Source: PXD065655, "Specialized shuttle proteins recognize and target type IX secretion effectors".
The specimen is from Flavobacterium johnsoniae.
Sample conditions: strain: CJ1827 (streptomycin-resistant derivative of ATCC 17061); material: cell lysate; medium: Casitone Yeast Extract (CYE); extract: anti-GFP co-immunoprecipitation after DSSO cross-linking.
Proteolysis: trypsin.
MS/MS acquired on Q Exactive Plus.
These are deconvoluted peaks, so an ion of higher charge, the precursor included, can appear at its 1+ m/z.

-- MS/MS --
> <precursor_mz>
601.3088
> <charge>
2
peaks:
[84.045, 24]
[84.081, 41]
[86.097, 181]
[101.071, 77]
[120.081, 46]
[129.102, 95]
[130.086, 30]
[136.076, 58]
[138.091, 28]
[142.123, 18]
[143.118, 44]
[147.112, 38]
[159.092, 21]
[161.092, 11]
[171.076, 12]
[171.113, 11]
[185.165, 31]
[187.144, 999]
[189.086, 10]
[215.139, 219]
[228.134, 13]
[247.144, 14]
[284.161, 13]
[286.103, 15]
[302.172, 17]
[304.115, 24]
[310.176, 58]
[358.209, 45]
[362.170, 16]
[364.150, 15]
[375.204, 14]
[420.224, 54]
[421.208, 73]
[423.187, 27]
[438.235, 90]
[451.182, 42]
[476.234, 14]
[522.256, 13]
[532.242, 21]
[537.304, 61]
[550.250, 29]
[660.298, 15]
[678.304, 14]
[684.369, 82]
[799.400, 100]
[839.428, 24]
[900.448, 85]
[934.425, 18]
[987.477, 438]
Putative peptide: TLSTDFVQYK
Confidence: 99%
Monoisotopic mass: 1200.6027 Da; Precursor error: +0.3 ppm; Cleavages seen: 8 of 9; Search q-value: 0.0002; Measured neutral mass: 1200.603 Da; Order not shown by the fragments: T1-L2
Peaks accounted for: 84.05 [immonium Q-NH3]; 84.08 [immonium K-NH3]; 86.10 [immonium L/I]; 101.07 [immonium Q]; 120.08 [immonium F]; 129.10 [y1-H2O]; 130.09 [y1-NH3]; 136.08 [immonium Y]; 147.11 [y1]; 161.09 [internal ST-CO]; 171.08 [internal ST-H2O]; 187.14 [a2]; 189.09 [internal ST]; 215.14 [b2]; 228.13 [internal VQ]; 247.14 [internal FV]; 284.16 [b3-H2O]; 286.10 [internal STD-H2O]; 302.17 [b3]; 304.12 [internal STD]; 310.18 [y2]; 362.17 [internal DFV]; 364.15 [internal TDF]; 375.20 [internal FVQ]; 420.22 [y3-H2O]; 421.21 [y3-NH3]; 438.24 [y3]; 451.18 [internal STDF]; 537.30 [y4]; 684.37 [y5]; 799.40 [y6]; 900.45 [y7]; 987.48 [y8]